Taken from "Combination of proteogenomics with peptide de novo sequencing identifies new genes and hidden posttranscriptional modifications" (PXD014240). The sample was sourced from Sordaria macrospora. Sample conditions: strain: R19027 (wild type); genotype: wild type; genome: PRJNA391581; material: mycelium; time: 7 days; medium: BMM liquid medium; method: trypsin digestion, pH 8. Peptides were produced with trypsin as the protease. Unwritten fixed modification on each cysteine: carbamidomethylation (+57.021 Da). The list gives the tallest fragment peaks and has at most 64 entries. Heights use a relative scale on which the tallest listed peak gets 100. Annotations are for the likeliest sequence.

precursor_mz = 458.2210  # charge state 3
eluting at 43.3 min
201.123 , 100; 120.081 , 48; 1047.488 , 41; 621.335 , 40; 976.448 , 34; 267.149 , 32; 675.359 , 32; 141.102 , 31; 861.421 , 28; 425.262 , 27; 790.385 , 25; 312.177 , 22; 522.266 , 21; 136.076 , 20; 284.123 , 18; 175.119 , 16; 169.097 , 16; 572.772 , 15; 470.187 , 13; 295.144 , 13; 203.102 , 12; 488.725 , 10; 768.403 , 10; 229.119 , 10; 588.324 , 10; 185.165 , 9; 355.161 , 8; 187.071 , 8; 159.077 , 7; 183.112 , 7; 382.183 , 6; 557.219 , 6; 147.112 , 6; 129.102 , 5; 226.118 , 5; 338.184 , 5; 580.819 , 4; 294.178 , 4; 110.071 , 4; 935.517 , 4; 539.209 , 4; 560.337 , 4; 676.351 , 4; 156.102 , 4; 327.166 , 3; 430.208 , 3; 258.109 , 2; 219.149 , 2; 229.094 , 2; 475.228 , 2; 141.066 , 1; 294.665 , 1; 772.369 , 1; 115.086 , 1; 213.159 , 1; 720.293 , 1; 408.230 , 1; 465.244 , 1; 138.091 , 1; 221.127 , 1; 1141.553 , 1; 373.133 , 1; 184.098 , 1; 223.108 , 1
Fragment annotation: 175.119 = y1 +R | 312.177 = y2 +H | 425.262 = y3 +L | 588.324 = y4 +Y | 294.665 = y4^2 | 675.359 = y5 +S | 338.184 = y5^2 | 790.385 = y6 +D | 861.421 = y7 +A | 976.448 = y8 +D | 488.725 = y8^2 | 1047.488 = y9 +A | 572.772 = y10^2 +P | 382.183 = y10^3 | 229.119 = b2 +DL | 772.369 = y6-18 | 201.123 = a2 | 141.102 = int. PA-28 | 159.077 = int. AD-28 | 169.097 = int. PA | 187.071 = int. AD | 258.109 = int. ADA | 284.123 = int. PAD | 355.161 = int. PADA | 373.133 = int. ADAD | 470.187 = int. PADAD | 557.219 = int. PADADS | 110.071 = imm H | 136.076 = imm Y
Likeliest peptide: DLPADADSYLHR (0.99)
Modified residues: none
Elemental formula: C59H89N17O21
Mass error: -0.5 ppm
Matched intensity: 66%
Cleavages seen: 10 of 11
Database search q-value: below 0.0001
Precursor neutral mass: 1371.641 Da
Termini: one end was not made by the enzyme
Residues whose order the peaks leave open: D1-L2